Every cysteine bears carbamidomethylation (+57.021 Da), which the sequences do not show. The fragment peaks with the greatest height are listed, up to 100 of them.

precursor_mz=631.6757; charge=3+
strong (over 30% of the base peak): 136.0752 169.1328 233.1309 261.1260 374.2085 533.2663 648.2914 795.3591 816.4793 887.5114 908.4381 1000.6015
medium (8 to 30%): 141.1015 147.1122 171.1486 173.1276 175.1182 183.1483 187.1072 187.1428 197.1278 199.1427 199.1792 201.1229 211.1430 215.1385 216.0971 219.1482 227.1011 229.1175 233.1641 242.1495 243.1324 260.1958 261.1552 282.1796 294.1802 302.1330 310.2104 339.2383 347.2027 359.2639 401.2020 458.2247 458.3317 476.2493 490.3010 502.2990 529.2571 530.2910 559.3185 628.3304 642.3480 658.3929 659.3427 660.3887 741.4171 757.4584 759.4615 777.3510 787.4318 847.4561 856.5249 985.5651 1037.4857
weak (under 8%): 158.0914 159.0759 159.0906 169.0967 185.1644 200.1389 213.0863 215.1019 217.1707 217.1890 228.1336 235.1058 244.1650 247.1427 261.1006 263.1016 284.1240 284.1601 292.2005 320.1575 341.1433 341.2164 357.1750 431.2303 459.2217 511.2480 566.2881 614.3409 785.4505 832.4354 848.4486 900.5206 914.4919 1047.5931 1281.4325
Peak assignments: 136.0752 = Y immonium; 158.0914 = y1-NH3; 171.1486 = a2; 175.1182 = y1; 199.1427 = b2; 284.1240 = internal ETA-H2O; 302.1330 = internal ETA; 310.2104 = b3-NH3; 320.1575 = internal YGV; 339.2383 = internal KPI; 347.2027 = y3; 374.2085 = internal PIY; 431.2303 = internal PIYG; 459.2217 = y4-NH3; 476.2493 = y4; 502.2990 = internal KPIY; 530.2910 = internal PIYGV; 533.2663 = y5; 648.2914 = y6; 757.4584 = b7; 777.3510 = y7-H2O; 795.3591 = y7; 856.5249 = b8; 908.4381 = y8; 985.5651 = b9; 1037.4857 = y9
Candidate: VVKPIYGVELFDGETAR, probability 99%
Modified residues: none | Calculated mass: 1892.0044 Da | Intensity explained: 41% | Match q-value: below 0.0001 | Protein: Titin isoform X1 (ttn.1, A0AC58GHJ4) | Position in protein: 6028-6044 | Observed mass: 1892.005 Da | Residues the ladder does not order: K3-G7, T15-A16

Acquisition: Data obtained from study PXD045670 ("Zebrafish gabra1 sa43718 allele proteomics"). Origin (species): Danio rerio. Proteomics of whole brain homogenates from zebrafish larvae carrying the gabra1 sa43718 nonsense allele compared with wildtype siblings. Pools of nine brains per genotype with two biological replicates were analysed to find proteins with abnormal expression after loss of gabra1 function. Sample conditions: material: whole brain homogenate. Enzyme: trypsin. Data were collected on Q Exactive.